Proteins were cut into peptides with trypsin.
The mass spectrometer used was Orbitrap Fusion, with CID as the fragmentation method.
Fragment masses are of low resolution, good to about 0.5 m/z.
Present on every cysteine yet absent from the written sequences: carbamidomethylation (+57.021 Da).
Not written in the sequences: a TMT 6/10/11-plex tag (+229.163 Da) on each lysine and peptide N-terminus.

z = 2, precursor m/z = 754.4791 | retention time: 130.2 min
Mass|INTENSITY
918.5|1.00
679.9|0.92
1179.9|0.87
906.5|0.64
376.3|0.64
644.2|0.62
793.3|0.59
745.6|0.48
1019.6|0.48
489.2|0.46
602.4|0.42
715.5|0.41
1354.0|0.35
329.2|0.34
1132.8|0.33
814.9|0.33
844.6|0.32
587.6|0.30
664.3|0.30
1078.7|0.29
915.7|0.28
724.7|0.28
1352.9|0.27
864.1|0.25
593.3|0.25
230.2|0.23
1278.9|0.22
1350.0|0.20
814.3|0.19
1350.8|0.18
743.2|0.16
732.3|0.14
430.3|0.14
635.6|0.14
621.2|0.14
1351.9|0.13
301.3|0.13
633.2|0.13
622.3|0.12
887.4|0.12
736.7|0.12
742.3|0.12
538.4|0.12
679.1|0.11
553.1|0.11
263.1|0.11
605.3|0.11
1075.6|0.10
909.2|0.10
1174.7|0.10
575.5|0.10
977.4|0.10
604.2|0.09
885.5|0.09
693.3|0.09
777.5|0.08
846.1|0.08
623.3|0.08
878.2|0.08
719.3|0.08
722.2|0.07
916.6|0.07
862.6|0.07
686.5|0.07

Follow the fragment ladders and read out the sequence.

The precursor's neutral mass is 1506.944 Da, given m/z 754.4791 and charge 2+.

y-ion series, C-terminus onward, starting at 19.018 (water plus a proton):
y1 376.3: +357.3 = K(+229.16)
y2 489.2: +112.9 = L/I
y3 602.4: +113.2 = L/I
y4 715.5: +113.1 = L/I
y5 844.6: +129.1 = E
y6 915.7: +71.1 = A
y7 1078.7: +163.0 = Y
y8 1179.9: +101.2 = T
Difference between MH+ and the last y ion: 328.1 = V with the terminal +229.16

b series from the N-terminal end, starting value H+ (1.007):
b1 329.2: +328.2 = V with the terminal +229.16
b2 430.3: +101.1 = T
b3 593.3: +163.0 = Y
b4 664.3: +71.0 = A
b5 793.3: +129.0 = E
b6 906.5: +113.2 = L/I
b7 1019.6: +113.1 = L/I
b8 1132.8: +113.2 = L/I
Whole peptide (MH+, less water) minus the last b ion: 357.1 = K(+229.16)

VTYAELLLK, calculated mass 1506.943 Da, is the peptide that was matched. The ladders do not distinguish L from I.

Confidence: 0.99
Peak labels:
- a1, 301.3
- b1, 329.2
- y1, 376.3
- b2, 430.3
- y2, 489.2
- b3, 593.3
- y3, 602.4
- b4, 664.3
- y4, 715.5
- p-H2O 2+, 745.6
- b5, 793.3
- y5, 844.6
- b6, 906.5
- y6, 915.7
- y6 isotope, 916.6
- b7, 1019.6
- y7, 1078.7
- b8, 1132.8
- y8, 1179.9